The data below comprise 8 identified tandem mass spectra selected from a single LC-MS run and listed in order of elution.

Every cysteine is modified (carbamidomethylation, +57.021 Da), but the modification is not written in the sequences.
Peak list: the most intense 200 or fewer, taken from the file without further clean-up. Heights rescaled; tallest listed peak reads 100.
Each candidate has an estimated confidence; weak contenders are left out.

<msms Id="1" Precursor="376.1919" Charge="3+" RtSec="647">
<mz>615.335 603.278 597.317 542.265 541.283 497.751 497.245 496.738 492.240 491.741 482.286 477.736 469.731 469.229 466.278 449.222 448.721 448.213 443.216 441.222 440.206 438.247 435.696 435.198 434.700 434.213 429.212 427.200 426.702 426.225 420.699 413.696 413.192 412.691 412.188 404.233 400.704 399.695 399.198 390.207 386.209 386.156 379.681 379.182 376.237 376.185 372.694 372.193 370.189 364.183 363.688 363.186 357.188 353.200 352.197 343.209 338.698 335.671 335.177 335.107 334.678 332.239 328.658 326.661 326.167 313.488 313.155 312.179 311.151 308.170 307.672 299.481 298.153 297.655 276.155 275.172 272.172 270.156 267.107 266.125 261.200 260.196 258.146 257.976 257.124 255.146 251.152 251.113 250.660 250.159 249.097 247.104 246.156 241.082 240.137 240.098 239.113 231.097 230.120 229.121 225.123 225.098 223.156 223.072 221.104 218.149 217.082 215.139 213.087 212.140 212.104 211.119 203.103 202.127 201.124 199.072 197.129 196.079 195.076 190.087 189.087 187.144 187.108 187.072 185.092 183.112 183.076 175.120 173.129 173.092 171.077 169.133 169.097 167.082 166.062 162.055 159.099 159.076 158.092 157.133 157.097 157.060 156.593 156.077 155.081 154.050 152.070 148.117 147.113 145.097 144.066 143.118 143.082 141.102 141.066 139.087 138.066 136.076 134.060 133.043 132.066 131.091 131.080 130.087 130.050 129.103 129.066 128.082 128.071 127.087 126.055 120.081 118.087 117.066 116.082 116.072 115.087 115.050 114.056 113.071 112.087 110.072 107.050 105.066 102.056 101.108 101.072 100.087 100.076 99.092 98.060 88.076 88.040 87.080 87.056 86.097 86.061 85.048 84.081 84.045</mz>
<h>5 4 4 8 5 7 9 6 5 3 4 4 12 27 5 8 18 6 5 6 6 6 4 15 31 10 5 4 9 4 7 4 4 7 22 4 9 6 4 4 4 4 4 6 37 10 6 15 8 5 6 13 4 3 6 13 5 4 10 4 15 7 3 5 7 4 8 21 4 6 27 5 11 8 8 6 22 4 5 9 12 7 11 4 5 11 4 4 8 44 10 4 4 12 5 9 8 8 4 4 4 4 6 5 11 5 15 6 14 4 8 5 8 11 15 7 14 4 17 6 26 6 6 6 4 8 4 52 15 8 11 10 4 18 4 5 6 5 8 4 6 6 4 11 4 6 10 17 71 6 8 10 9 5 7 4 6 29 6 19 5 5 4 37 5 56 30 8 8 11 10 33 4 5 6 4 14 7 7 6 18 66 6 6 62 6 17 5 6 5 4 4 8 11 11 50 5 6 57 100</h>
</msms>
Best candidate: QQITNTEHR
Conf.: highly likely
Alternatives: nothing close
Elemental formula: C45H75N17O17
Precursor mass error: +1.1 ppm
Protein: Dynamin-like GTPase OPA1, mitochondrial (eat-3, Q18965)
Measured neutral mass: 1125.554 Da
Peaks accounted for:
mz,ion
84.045,immonium E-H2O
85.048,immonium E-H2O isotope
86.097,immonium L/I
87.056,immonium N
101.072,a(1)
102.056,immonium E
110.072,immonium H
112.087,immonium R-NH3
156.593,y(2)(2+)
158.092,y(1)-NH3
175.120,y(1)
239.113,b(2)-H2O
240.098,b(2)-NH3
257.124,b(2)
312.179,y(2)
328.658,y(5)(2+)
352.197,b(3)-H2O
370.189,prec-H2O(3+)
379.182,y(6)(2+)
379.681,y(6)(2+) isotope
441.222,y(3)
542.265,y(4)

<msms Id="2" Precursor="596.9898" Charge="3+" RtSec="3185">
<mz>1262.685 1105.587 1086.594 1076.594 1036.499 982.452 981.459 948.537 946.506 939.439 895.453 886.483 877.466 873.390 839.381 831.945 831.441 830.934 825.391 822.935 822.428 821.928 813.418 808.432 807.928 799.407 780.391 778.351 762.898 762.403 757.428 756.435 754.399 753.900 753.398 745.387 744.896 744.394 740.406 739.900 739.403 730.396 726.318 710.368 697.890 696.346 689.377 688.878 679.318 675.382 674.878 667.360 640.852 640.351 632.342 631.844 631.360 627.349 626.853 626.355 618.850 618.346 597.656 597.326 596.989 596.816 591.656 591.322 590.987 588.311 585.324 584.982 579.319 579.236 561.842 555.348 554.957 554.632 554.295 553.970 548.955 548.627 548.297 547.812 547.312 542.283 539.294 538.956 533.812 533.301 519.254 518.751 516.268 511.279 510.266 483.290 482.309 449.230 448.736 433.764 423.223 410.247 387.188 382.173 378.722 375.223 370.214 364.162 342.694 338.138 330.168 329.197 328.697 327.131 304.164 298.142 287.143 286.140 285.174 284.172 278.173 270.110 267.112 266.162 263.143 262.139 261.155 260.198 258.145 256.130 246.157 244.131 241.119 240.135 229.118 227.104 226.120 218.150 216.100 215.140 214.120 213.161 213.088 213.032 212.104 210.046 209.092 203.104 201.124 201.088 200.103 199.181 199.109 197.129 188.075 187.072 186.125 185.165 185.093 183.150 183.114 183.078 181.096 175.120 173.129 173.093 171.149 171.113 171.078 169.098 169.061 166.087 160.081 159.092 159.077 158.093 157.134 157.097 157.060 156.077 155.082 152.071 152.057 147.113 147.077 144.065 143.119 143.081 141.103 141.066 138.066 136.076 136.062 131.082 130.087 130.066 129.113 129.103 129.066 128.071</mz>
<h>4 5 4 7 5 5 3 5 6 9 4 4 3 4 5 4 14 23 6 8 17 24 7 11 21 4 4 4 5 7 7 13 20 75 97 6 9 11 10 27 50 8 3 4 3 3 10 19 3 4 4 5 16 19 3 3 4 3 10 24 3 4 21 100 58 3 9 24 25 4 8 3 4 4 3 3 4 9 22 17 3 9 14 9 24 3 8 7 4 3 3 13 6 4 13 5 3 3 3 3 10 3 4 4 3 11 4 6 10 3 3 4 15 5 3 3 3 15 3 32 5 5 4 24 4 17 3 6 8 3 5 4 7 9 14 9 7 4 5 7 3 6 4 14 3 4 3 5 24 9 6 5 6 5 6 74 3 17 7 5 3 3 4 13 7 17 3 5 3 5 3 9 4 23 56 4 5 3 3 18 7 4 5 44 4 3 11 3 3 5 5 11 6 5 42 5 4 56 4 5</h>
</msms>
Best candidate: EIRREPLAQWPEHK
Conf.: almost certain
Alternatives: nothing close
Elemental formula: C80H125N25O22
Precursor mass error: +2.5 ppm
Protein: Vitellogenin-6 (vit-6, P18948)
Measured neutral mass: 1787.948 Da
Peaks accounted for:
mz,ion
129.103,y(1)-H2O
129.113,immonium R
130.087,y(1)-NH3
147.113,y(1)
159.092,immonium W
215.140,a(2)
266.162,y(2)-H2O
278.173,b(4)(2+)
284.172,y(2)
285.174,y(2) isotope
342.694,b(5)(2+)
364.162,internal-PEH
510.266,y(4)
547.312,b(9)(2+)
547.812,b(9)(2+) isotope
590.987,prec-H2O(3+)
591.322,prec-H2O(3+) isotope
591.656,prec-H2O(3+) 2nd isotope
596.989,prec(3+)
597.326,prec(3+) isotope
597.656,prec(3+) 2nd isotope
631.844,b(10)-NH3(2+)
632.342,b(10)-NH3(2+) isotope
640.351,b(10)(2+)
640.852,b(10)(2+) isotope
667.360,b(5)-NH3
679.318,y(5)-NH3
688.878,b(11)(2+)
689.377,b(11)(2+) isotope
696.346,y(5)
744.394,b(12)-H2O(2+)
744.896,b(12)-H2O(2+) isotope
753.398,b(12)(2+)
753.900,b(12)(2+) isotope
754.399,b(12)(2+) 2nd isotope
813.418,b(13)-NH3(2+)
821.928,b(13)(2+)
822.428,b(13)(2+) isotope
822.935,b(13)(2+) 2nd isotope
895.453,y(7)
948.537,b(8)-NH3
1076.594,b(9)-NH3
1105.587,y(9)

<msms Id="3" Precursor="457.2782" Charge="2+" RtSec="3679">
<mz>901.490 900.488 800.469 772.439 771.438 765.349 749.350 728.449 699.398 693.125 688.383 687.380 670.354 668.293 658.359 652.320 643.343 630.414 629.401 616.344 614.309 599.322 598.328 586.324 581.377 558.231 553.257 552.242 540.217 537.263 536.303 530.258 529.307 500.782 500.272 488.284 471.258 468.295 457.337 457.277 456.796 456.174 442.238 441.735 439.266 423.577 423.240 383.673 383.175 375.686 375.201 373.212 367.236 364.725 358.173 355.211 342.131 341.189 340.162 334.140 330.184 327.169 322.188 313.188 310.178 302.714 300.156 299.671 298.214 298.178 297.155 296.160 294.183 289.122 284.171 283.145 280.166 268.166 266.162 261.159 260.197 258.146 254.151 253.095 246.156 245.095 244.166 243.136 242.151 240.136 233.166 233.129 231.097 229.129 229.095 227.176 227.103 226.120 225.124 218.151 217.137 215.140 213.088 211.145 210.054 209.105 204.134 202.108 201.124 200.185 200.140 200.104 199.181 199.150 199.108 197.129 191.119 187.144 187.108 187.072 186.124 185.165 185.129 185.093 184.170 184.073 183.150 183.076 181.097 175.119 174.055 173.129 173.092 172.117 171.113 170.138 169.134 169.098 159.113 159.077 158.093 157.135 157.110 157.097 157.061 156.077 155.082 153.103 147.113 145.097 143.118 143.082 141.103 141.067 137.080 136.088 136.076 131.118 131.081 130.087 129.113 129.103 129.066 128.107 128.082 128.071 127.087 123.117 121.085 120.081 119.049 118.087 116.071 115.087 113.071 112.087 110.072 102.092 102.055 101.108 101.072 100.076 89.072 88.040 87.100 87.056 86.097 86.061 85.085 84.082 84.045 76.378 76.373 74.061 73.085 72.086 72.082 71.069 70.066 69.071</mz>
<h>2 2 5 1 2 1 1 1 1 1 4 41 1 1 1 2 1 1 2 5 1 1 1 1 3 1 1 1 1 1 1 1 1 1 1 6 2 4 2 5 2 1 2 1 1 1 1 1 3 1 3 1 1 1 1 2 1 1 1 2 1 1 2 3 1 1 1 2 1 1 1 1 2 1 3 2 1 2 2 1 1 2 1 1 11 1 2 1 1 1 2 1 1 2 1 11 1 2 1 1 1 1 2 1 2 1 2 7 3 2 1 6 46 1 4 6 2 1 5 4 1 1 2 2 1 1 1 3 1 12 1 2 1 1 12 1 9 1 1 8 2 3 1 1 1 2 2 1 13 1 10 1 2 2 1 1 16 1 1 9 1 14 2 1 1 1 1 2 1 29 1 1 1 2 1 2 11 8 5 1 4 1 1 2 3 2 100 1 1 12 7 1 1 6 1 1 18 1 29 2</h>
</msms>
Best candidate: IIAQLEAR
Conf.: almost certain
Alternatives: nothing close
Elemental formula: C40H72N12O12
Precursor mass error: +2.8 ppm
Protein: Myosin-3 (myo-3, P12844)
Measured neutral mass: 912.542 Da
Peaks accounted for:
mz,ion
84.045,immonium E-H2O
86.097,immonium L/I
87.100,immonium L/I isotope
101.072,immonium Q
102.055,immonium E
112.087,immonium R-NH3
129.113,immonium R
157.110,y(1)-H2O
157.135,internal-IA-CO
158.093,y(1)-NH3
175.119,y(1)
185.129,internal-IA
199.181,a(2)
200.104,internal-AQ
200.185,a(2) isotope
215.140,internal-LE-CO
225.124,internal-LE-H2O
227.176,b(2)
229.129,y(2)-NH3
242.151,internal-QL
243.136,internal-LE
246.156,y(2)
298.214,b(3)
299.671,y(5)-H2O(2+)
313.188,internal-IAQ
358.173,y(3)-NH3
375.201,y(3)
457.277,prec(2+)
471.258,y(4)-NH3
488.284,y(4)
598.328,y(5)-H2O
599.322,y(5)-NH3
616.344,y(5)
670.354,y(6)-NH3
687.380,y(6)
688.383,y(6) isotope
800.469,y(7)
Apparently also in the isolation window: DAFILAHK, 2+, precursor 457.76. Ions: y(1) 147.113, b(2) 187.072, y(2) 284.171, b(3) 334.140, y(3) 355.211, y(4) 468.295, y(5) 581.377, y(6) 728.449

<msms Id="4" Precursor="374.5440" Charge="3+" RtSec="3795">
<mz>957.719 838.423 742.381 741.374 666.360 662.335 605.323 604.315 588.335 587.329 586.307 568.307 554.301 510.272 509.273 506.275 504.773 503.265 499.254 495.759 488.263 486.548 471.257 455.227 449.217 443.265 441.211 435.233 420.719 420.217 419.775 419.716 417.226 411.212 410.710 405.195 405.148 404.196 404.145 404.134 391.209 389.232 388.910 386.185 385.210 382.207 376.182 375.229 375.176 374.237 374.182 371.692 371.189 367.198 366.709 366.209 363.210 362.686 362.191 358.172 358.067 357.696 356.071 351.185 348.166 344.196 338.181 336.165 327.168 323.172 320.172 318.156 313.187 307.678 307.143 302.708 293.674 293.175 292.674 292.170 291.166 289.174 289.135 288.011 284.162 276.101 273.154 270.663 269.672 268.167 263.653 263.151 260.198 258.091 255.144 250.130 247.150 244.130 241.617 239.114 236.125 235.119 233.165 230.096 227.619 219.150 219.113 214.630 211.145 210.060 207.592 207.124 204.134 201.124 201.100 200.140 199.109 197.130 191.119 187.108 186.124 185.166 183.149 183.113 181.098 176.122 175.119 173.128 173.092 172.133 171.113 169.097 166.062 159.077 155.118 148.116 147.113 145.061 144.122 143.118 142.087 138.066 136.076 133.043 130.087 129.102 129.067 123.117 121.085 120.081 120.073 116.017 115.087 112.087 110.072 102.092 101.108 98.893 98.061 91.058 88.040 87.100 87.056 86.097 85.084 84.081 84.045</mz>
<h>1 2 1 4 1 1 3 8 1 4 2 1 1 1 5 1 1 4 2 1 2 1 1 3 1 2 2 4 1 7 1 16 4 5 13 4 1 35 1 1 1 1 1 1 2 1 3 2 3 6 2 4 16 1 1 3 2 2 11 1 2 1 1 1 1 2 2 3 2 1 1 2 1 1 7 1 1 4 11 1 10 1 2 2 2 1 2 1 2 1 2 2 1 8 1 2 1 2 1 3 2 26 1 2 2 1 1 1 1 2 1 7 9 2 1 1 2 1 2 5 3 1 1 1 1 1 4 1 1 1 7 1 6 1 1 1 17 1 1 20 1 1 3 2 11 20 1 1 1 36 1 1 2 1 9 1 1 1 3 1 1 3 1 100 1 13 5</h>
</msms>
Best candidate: IGLPHTVPCK
Conf.: almost certain
Alternatives: nothing close
Elemental formula: C50H84N14O13S
Precursor mass error: +3.4 ppm
Protein: Small ribosomal subunit protein uS5 (rps-2, P51403)
Measured neutral mass: 1120.610 Da
Peaks accounted for:
mz,ion
84.081,immonium K-NH3
85.084,immonium K-NH3 isotope
86.097,immonium L/I
87.100,immonium L/I isotope
101.108,immonium K
110.072,immonium H
129.102,y(1)-H2O
130.087,y(1)-NH3
133.043,immonium C(cam)
143.118,a(2)
144.122,a(2) isotope
147.113,y(1)
148.116,y(1) isotope
171.113,b(2)
173.128,internal-TV-CO
183.113,internal-TV-H2O
183.149,internal-LP-CO
197.130,internal-VP
201.124,internal-TV
207.124,internal-PH-CO
211.145,internal-LP
230.096,internal-PC-CO
235.119,internal-PH
236.125,internal-PH isotope
239.114,internal-HT
258.091,internal-PC
268.167,internal-GLP
289.135,y(2)-H2O
307.143,y(2)
318.156,internal-PHT-H2O
320.172,internal-HTV-H2O
336.165,internal-PHT
338.181,internal-HTV
371.189,y(6)(2+)
371.692,y(6)(2+) isotope
386.185,y(3)-H2O
404.196,y(3)
405.195,y(3) isotope
410.710,y(7)-H2O(2+)
411.212,y(7)-H2O(2+) isotope
419.716,y(7)(2+)
420.217,y(7)(2+) isotope
420.719,y(7)(2+) 2nd isotope
435.233,internal-PHTV
488.263,b(9)(2+)
495.759,y(9)-H2O(2+)
503.265,y(4)
504.773,y(9)(2+)
586.307,y(5)-H2O
604.315,y(5)
605.323,y(5) isotope
741.374,y(6)
742.381,y(6) isotope
838.423,y(7)

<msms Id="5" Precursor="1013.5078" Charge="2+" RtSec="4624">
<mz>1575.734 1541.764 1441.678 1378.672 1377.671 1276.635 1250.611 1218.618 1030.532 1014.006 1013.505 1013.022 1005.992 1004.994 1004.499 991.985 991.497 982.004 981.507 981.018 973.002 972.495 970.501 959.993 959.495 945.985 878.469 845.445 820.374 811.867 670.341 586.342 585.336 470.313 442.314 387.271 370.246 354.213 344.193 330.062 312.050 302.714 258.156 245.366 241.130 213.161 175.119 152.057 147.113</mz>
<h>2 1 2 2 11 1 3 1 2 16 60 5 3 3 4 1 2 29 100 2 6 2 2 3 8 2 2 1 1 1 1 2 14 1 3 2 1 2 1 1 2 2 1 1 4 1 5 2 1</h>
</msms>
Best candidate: TRIVDTM(+15.99)YNATNNELVR
Conf.: highly likely
Alternatives: nothing close
Elemental formula: C84H140N26O30S
Precursor mass error: +3.0 ppm
Protein: Small ribosomal subunit protein eS8 (rps-8, P48156)
Measured neutral mass: 2025.001 Da
Peaks accounted for:
mz,ion
175.119,y(1)
241.130,b(2)-NH3
258.156,b(2)
354.213,b(3)-NH3
370.246,y(3)-NH3
387.271,y(3)
442.314,a(4)
470.313,b(4)
585.336,b(5)
586.342,b(5) isotope
811.867,b(14)-NH3(2+)
820.374,b(14)(2+)
845.445,y(7)
981.507,prec-CH4SO(2+)
982.004,prec-CH4SO(2+) isotope
1004.499,prec-H2O(2+)
1004.994,prec-H2O(2+) isotope
1013.505,prec(2+)
1014.006,prec(2+) isotope
1030.532,y(9)
1218.618,b(11)-CH4SO
1276.635,y(11)-CH4SO
1377.671,y(12)-CH4SO
1378.672,y(12)-CH4SO isotope
1441.678,y(12)
1575.734,b(14)-CH4SO

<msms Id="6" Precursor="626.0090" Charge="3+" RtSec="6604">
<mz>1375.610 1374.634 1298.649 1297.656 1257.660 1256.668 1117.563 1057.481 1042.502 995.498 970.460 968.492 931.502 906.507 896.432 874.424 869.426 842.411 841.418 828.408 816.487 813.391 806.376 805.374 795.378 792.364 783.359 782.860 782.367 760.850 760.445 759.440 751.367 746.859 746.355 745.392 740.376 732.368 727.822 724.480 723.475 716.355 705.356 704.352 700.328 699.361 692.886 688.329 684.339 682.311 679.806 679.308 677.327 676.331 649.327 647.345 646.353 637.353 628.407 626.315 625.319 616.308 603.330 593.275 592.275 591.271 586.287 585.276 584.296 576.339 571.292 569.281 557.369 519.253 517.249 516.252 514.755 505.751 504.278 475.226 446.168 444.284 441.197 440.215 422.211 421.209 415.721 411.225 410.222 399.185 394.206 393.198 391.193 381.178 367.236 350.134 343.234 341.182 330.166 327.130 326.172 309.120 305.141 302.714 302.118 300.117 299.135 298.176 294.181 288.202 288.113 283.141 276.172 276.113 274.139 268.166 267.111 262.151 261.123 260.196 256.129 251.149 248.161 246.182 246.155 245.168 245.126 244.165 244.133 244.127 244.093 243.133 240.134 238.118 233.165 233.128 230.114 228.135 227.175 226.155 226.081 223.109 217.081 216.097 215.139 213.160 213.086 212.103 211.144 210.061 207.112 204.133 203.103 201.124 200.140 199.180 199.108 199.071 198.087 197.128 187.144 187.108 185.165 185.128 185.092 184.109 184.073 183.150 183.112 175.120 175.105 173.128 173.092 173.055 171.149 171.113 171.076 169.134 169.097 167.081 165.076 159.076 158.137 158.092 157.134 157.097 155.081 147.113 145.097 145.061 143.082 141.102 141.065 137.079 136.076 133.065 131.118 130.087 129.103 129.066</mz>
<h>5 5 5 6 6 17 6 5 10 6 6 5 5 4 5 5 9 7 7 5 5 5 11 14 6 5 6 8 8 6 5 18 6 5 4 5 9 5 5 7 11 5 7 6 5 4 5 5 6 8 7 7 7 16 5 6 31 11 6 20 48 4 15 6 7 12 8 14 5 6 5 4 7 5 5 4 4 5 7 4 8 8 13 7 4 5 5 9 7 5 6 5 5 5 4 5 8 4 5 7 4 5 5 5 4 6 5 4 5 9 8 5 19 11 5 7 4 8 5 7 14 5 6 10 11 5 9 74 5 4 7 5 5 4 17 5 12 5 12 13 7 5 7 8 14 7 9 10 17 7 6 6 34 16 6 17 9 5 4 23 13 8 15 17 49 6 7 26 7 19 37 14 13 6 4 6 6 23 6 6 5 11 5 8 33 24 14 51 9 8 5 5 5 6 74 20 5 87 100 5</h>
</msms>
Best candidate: TTAAFKPDLDSTAITVPK
Conf.: highly likely
Alternatives: nothing close
Elemental formula: C84H138N20O28
Precursor mass error: +3.3 ppm
Protein: Kinesin-like protein (KLP-7, Q8MYB5)
Measured neutral mass: 1875.005 Da
Peaks accounted for:
mz,ion
129.103,y(1)-H2O
130.087,y(1)-NH3
147.113,y(1)
175.105,a(2)
185.092,b(2)-H2O
203.103,b(2)
226.155,y(2)-H2O
244.127,internal-TAA
244.165,y(2)
245.168,y(2) isotope
256.129,b(3)-H2O
274.139,b(3)
298.176,internal-TVP
326.172,internal-PDL
341.182,internal-KPD
343.234,y(3)
441.197,internal-PDLD
444.284,y(4)
557.369,y(5)
628.407,y(6)
692.886,y(13)(2+)
816.487,y(8)
931.502,y(9)
1256.668,y(12)
1257.660,y(12) isotope

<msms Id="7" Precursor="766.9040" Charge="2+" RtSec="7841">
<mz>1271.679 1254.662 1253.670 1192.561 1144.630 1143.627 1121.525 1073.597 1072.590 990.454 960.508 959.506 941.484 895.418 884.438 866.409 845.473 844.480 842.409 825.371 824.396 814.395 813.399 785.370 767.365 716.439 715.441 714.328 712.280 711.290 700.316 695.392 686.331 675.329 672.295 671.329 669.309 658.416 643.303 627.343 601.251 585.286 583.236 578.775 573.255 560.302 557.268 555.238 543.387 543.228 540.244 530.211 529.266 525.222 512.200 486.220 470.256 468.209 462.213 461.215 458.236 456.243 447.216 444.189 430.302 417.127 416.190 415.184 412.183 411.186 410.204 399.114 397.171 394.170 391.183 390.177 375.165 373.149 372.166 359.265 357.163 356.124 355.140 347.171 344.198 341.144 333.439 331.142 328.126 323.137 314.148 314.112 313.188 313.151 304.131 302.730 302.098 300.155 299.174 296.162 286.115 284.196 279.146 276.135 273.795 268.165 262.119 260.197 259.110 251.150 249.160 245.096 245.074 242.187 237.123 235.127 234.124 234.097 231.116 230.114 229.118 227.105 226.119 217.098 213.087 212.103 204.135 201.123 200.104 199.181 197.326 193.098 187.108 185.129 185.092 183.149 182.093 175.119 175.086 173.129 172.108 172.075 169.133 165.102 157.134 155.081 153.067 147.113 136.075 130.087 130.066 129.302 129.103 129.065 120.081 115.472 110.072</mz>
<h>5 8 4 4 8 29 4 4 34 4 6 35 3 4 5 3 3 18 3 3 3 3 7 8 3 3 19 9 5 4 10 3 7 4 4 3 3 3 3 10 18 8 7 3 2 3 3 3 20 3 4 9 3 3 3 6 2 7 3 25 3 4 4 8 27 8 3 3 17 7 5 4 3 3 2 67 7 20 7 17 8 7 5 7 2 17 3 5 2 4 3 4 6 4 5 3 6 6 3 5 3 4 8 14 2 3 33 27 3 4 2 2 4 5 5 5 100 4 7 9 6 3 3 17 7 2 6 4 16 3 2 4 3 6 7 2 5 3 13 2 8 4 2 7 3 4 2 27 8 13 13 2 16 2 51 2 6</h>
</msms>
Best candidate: NFQALDEGDIAVLK
Conf.: almost certain
Alternatives: nothing close
Elemental formula: C68H109N17O23
Precursor mass error: +3.4 ppm
Protein: 26S proteasome regulatory subunit 7 (rpt-1, Q18787)
Measured neutral mass: 1531.793 Da
Peaks accounted for:
mz,ion
120.081,immonium F
129.103,y(1)-H2O
130.087,y(1)-NH3
147.113,y(1)
157.134,internal-AL-CO
172.108,internal-QA-CO
185.129,internal-AL
200.104,internal-QA
201.123,internal-LD-CO
229.118,internal-LD
234.124,a(2)
235.127,a(2) isotope
242.187,y(2)-H2O
260.197,y(2)
262.119,b(2)
276.135,internal-FQ
284.196,internal-IAV
300.155,internal-ALD
302.098,internal-DEG
313.188,internal-QAL
347.171,internal-FQA
359.265,y(3)
372.166,b(3)-H2O
373.149,b(3)-NH3
390.177,b(3)
391.183,b(3) isotope
415.184,internal-LDEG
417.127,internal-DEGD
430.302,y(4)
444.189,b(4)-NH3
461.215,b(4)
543.387,y(5)
557.268,b(5)-NH3
627.343,y(12)-H2O(2+)
658.416,y(6)
672.295,b(6)-NH3
715.441,y(7)
716.439,y(7) isotope
844.480,y(8)
959.506,y(9)
960.508,y(9) isotope
1072.590,y(10)
1073.597,y(10) isotope
1143.627,y(11)
1144.630,y(11) isotope
1253.670,y(12)-H2O
1254.662,y(12)-NH3
1271.679,y(12)

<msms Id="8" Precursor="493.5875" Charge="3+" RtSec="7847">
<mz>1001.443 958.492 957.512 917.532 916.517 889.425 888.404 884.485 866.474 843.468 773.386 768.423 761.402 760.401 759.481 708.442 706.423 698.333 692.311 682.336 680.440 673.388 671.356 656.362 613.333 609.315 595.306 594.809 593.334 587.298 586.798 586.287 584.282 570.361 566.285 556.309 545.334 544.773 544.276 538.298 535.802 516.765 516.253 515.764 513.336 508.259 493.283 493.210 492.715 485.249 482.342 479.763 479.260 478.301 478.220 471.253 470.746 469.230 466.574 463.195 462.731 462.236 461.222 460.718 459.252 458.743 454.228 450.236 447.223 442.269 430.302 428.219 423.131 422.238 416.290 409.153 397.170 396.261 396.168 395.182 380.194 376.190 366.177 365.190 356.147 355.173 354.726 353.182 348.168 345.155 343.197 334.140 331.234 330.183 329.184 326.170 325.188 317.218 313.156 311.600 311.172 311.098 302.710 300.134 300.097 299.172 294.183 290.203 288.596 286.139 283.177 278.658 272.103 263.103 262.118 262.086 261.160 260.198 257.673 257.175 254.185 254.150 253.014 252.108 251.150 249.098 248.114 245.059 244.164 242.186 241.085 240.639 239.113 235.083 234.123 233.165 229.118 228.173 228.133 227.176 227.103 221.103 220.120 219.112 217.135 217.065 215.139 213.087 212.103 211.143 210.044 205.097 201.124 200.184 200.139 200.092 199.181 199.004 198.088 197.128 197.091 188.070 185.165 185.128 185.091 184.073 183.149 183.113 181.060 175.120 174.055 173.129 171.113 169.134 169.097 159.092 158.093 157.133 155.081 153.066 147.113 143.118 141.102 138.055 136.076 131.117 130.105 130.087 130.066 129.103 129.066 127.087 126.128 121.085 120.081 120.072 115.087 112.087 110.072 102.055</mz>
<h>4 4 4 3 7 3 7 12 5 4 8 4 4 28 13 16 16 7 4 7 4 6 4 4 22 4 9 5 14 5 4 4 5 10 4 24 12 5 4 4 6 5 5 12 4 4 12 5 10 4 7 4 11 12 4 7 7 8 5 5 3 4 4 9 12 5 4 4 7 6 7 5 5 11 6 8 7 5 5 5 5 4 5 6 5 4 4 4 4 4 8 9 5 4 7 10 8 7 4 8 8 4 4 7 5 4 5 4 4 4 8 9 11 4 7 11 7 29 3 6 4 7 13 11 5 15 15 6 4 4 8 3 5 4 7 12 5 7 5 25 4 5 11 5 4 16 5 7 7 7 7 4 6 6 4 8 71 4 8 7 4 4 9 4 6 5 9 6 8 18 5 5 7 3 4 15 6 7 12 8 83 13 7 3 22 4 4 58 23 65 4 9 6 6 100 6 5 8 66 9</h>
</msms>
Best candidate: M(+15.99)NFLNHLDFAIK
Conf.: almost certain
Alternatives: nothing close
Elemental formula: C68H103N17O18S
Precursor mass error: +1.3 ppm
Protein: glucuronosyltransferase (ugt-12, O01614)
Measured neutral mass: 1477.741 Da
Peaks accounted for:
mz,ion
110.072,immonium H
120.081,immonium F
121.085,immonium F isotope
129.103,y(1)-H2O
130.087,y(1)-NH3
130.105,y(1)-H2O isotope
147.113,y(1)
198.088,b(2)-CH4SO
242.186,y(2)-H2O
245.059,b(2)-NH3
260.198,y(2)
262.086,b(2)
331.234,y(3)
334.140,internal-DFA
345.155,b(3)-CH4SO
365.190,internal-LNH
366.177,internal-HLD
409.153,b(3)
422.238,y(7)(2+)
447.223,internal-LDFA
470.746,y(8)-NH3(2+)
478.301,y(4)
479.260,y(8)(2+)
479.763,y(8)(2+) isotope
535.802,y(9)(2+)
593.334,y(5)
706.423,y(6)
843.468,y(7)
957.512,y(8)
1001.443,b(8)
Apparently also in the isolation window: VLRIPEVQDLGLK, 3+, precursor 493.97. Ions: y(3) 317.218, y(4) 430.302, b(4) 482.342, y(6) 673.388, b(6) 708.442

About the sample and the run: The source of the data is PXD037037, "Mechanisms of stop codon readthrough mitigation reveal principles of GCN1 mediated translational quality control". Species in the dataset: Caenorhabditis elegans and Homo sapiens. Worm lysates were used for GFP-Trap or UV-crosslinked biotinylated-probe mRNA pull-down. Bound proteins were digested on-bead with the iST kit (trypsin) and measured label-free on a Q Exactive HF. Proteolysis was carried out with trypsin. MS2 spectra: HCD, acquired on Q Exactive HF.